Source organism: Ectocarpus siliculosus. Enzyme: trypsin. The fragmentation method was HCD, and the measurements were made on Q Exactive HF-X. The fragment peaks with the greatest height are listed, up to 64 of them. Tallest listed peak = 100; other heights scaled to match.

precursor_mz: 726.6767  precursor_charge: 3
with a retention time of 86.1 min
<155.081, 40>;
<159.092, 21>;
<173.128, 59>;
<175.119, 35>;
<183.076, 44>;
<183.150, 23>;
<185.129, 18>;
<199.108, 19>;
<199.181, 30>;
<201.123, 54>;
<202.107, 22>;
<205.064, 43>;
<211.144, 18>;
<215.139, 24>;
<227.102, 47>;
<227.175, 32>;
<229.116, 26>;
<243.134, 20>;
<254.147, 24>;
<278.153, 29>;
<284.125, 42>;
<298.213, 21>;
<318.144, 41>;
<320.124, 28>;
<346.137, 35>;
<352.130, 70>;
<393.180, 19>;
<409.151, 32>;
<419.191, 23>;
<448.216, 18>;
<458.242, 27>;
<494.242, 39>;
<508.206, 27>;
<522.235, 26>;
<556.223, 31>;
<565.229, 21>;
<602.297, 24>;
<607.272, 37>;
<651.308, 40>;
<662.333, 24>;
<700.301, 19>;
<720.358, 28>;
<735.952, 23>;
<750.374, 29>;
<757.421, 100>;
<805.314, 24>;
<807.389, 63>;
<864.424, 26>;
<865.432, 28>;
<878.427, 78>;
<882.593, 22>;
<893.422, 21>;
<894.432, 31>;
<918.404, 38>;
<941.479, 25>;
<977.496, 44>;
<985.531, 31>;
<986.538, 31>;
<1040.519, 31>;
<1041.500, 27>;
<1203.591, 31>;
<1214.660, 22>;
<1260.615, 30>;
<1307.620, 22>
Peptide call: VTM(ox)APDC(pam)IGPEVASLVDDMK
Reliability: 70%
Measured neutral mass: 2177.008 Da
Peak identities: 173.128: a_2 | 201.123: b_2 | 278.153: y_2 | 284.125: internal APD | 320.124: internal TM(ox)A | 393.180: y_3 | 419.191: b_4 | 508.206: y_4 | 602.297: y_11^2+ | 607.272: y_5 | 720.358: y_6 | 805.314: b_7 | 807.389: y_7 | 878.427: y_8 | 918.404: b_8 | 977.496: y_9 | 1203.591: y_11 | 1260.615: y_12 | 1307.620: b_13-CH4SO